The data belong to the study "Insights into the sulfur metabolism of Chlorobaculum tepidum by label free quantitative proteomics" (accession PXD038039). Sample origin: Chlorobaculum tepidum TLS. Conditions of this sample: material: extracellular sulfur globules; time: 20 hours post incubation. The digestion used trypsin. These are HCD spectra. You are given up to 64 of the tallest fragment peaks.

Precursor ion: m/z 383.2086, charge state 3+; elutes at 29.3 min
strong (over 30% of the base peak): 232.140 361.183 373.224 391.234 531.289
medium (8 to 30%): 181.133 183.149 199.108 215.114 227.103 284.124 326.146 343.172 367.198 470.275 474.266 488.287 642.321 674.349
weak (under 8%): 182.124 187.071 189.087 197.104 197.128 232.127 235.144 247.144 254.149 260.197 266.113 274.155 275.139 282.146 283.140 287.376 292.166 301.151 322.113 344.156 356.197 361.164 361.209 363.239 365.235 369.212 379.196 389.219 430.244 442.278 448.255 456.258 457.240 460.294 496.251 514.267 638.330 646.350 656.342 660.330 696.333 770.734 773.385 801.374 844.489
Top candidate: KYVPEGIEGR
Confidence: firm, 99%
Modifications: none; Error: +0.6 ppm; Matched intensity: 76%; Protein match: Inosine-5'-monophosphate dehydrogenase (guaB, Q8KCW4); Taxon: Chlorobaculum tepidum; Order not shown by the fragments: K1-Y2, G9-R10
Peaks accounted for: 187.071 is internal-EG; 197.128 is internal-VP; 199.108 is internal-PE-CO; 215.114 is y2-NH3; 227.103 is internal-PE; 232.140 is y2; 266.113 is internal-PEG-H2O; 274.155 is b2-H2O; 275.139 is b2-NH3; 284.124 is internal-PEG; 292.166 is b2; 343.172 is y3-H2O; 344.156 is y3-NH3; 361.183 is y3; 363.239 is a3; 373.224 is b3-H2O; 379.196 is y7++; 391.234 is b3; 456.258 is y4-H2O; 457.240 is y4-NH3; 460.294 is a4; 470.275 is b4-H2O; 474.266 is y4; 488.287 is b4; 514.267 is y5-NH3; 531.289 is y5; 642.321 is y6-H2O; 656.342 is b6-H2O; 660.330 is y6; 674.349 is b6